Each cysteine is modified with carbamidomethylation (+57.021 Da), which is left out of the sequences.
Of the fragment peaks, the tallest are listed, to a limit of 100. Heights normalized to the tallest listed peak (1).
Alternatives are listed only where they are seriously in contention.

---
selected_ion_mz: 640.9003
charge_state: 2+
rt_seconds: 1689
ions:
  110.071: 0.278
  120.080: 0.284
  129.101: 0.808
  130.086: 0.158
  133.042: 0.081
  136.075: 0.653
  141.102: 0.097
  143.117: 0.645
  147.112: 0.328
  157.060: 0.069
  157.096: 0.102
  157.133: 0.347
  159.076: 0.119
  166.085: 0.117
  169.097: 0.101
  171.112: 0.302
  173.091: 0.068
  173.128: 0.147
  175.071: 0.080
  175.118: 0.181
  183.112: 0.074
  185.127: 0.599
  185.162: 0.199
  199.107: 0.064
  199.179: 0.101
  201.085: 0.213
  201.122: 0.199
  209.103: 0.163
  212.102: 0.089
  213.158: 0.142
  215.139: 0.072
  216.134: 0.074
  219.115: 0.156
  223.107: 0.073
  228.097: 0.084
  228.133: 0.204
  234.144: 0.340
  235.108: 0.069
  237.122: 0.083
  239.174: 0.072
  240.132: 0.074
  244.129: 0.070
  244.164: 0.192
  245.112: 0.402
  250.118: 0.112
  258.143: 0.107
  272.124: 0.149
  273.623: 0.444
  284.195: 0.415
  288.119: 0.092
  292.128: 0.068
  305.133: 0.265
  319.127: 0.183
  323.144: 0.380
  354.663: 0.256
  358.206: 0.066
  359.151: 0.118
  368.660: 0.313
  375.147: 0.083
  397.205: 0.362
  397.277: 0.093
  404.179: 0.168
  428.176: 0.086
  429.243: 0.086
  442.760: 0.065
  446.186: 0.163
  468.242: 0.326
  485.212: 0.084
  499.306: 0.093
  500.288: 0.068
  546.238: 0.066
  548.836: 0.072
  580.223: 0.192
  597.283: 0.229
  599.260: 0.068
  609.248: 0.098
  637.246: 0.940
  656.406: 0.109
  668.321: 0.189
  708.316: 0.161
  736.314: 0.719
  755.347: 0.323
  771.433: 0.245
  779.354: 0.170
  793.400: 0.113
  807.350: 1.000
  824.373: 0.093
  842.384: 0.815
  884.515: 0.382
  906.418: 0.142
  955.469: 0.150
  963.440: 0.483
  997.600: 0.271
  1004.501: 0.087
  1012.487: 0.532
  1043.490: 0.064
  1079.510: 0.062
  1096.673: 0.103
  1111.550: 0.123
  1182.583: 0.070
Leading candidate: ALVIIDKVANPK
ID confidence: secure
Calculated monoisotopic mass: 1279.7864 Da; Precursor mass error: -0.3 ppm; Matched intensity: 21%; Backbone bonds with an ion: 9 of 11; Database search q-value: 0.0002; Order not fixed by the main ion series: A1-L2, K7-V8
Labelled peaks: {"y(1) +K": 147.112, "y(2) +P": 244.164, "y(3) +N": 358.206, "y(4) +A": 429.243, "y(6) +KV": 656.406, "y(7) +D": 771.433, "y(8) +I": 884.515, "y(8) 2+": 442.760, "y(9) +I": 997.600, "y(9) 2+": 499.306, "y(10) +V": 1096.673, "y(10) 2+": 548.836, "b(2) +AL": 185.127, "b(3) +V": 284.195, "b(4) +I": 397.277, "y(1)-H2O": 129.101, "y(1)-NH3": 130.086, "a(2)": 157.133}
Probable co-eluting peptide: HANPCGVAVGISSAEAYSK (3+), giving b(2) 209.103, y(2) 234.144, b(3) 323.144, y(3) 397.205, y(4) 468.242, b(5) 580.223, y(5) 597.283, b(6) 637.246, y(6) 668.321, b(7) 736.314, y(7) 755.347, b(8) 807.350, y(8) 842.384, b(9) 906.418, y(9) 955.469, b(10) 963.440, y(10) 1012.487, y(11) 1111.550

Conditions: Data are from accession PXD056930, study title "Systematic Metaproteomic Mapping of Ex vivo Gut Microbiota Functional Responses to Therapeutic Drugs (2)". The sample: organism: human gut metagenome; material: feces (ex vivo cultured gut microbiota). Proteolysis was carried out with trypsin. These are HCD spectra acquired on Orbitrap Exploris 480.